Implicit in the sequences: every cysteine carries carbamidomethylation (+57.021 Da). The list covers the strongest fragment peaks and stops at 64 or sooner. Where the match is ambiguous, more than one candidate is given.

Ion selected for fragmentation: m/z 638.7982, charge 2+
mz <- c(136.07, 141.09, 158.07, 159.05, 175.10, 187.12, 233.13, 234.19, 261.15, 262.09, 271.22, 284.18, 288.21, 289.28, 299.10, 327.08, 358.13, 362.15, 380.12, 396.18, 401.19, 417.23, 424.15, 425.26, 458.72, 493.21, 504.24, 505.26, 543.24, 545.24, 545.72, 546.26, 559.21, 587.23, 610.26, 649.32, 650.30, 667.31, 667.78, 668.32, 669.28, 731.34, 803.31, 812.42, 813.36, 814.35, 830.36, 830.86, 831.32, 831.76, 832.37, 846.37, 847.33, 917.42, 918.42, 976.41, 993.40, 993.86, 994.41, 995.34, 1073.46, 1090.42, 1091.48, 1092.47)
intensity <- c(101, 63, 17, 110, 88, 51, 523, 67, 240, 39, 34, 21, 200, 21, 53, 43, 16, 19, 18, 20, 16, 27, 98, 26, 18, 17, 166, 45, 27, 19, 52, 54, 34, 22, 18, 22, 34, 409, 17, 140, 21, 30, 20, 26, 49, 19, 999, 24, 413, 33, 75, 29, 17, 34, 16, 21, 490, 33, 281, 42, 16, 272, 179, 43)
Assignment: GEPYYYSEIR
Chance of being right: 99%
Modifications: none | Molecular formula: C59H81N13O19 | Monoisotopic mass: 1275.5772 Da | Precursor mass error: +3.7 ppm | Backbone bonds with an ion: 8 of 9 | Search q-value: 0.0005 | Protein match: Hemolysin-type calcium-binding region (Tery_0419, Q119E3) | Residues: 338-347 | Protein's organism: Trichodesmium erythraeum
Annotation: 830.36 = y6 | 993.40 = y7 | 667.31 = y5 | 1090.42 = y8 | 288.21 = y2 | 1091.48 = y8+i | 504.24 = y4 | 159.05 = a2 | 136.07 = immonium Y | 175.10 = y1 | 545.72 = y8(2+) | 187.12 = b2 | 813.36 = y6-17 | 505.26 = y4+i | 271.22 = y2-17 | 650.30 = y5-17 | 417.23 = y3 | 812.42 = y6-18 | 649.32 = y5-18 | 284.18 = b3 | 976.41 = y7-17 | 814.35 = y6-17+i | 610.26 = b5

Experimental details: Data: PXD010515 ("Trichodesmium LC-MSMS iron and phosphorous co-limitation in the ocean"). Sample source (organism): Trichodesmium erythraeum IMS101. The proteins were cleaved with trypsin. Instrument | Orbitrap Fusion. Fragment m/z values are accurate only to about 0.5.